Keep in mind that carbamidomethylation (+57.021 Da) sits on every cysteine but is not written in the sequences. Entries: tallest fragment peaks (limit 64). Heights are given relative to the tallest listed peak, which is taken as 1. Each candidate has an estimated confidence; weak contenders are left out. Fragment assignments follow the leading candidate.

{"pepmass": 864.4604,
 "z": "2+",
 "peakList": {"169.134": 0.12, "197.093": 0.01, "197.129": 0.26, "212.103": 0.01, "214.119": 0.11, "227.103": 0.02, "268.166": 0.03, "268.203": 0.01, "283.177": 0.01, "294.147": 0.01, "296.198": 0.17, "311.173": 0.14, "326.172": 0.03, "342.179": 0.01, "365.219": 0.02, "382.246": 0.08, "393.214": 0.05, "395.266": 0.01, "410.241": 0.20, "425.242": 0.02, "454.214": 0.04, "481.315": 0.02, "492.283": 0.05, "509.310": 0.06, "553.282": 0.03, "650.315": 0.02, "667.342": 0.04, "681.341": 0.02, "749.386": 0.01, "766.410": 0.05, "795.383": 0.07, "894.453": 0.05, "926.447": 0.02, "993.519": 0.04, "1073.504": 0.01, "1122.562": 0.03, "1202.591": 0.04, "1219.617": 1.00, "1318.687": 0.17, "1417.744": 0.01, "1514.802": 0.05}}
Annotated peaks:
y3	454.214
y4	553.282
y5	681.341
y6	795.383
y7	894.453
y8	993.519
y9	1122.562
y10	1219.617
y11	1318.687
y12	1417.744
y13	1514.802
b2	214.119
b3	311.173
b4	410.241
b5	509.310
y10-NH3	1202.591
b2-NH3	197.093
b3-NH3	294.147
b4-NH3	393.214
b5-NH3	492.283
a3	283.177
a4	382.246
a5	481.315
internal PV-CO	169.134
internal PV	197.129
internal NP	212.103
internal PE	227.103
internal PVV	296.198
internal VPE	326.172
internal VNQ	342.179
internal VVPE	425.242
internal PEVVNQ	667.342
Leading candidate: VNPVVPEVVNQVCFK [0.99]
Modified residues: only the fixed ones
Calculated monoisotopic mass: 1726.9076 Da
Precursor mass error: -0.8 ppm
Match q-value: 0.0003

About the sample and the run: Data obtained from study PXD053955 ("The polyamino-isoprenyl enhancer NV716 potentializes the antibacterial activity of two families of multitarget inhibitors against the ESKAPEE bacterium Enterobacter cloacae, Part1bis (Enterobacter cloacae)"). Sample from Enterobacter cloacae. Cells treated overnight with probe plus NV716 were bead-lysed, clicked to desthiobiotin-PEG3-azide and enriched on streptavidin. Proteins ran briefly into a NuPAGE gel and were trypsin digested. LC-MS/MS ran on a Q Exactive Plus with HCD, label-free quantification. Experimental condition: strain: ATCC 23355; material: cell lysate; extract: streptavidin enrichment of click-labelled proteins. Proteins were digested with trypsin. These spectra were measured on Q Exactive Plus. Fragments with a clear isotope pattern were recalculated as singly charged ions.